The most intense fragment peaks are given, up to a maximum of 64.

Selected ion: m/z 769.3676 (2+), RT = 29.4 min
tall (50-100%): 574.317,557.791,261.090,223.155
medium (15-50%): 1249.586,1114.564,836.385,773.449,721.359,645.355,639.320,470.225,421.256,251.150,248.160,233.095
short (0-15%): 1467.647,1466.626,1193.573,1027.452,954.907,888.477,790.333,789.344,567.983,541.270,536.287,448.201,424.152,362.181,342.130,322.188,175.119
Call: MEYPEDKAPTQTK - 0.99
Mods: none; Formula: C66H104N16O24S; Theoretical neutral mass: 1536.7130 Da; Matched intensity: 52%; Bonds covered: 7 of 12; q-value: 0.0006; Organism: Salmo salar
Peak identities:
- b2, 261.090
- y10 2+, 557.791
- y5, 574.317
- y10, 1114.564
- a2, 233.095
- y11 2+, 639.320
- internal PEDK, 470.225
- y2, 248.160
- y7, 773.449
- y6, 645.355
- y8, 888.477
- internal PED, 342.130
- b3, 424.152
Looks chimeric with: HIEQSDQGC[Carbamidomethyl]GGGGGKDNADVFR (3+, m/z 768.67): y1 175.119, b2 251.150, y2 322.188, y3 421.256, y6 721.359, y7 836.385, y13 1249.586

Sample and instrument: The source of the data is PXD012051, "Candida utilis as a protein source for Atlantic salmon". The biological material was derived from Salmo salar. Sample details: material: blood plasma. The peptides result from digestion with trypsin. Instrument | Q Exactive.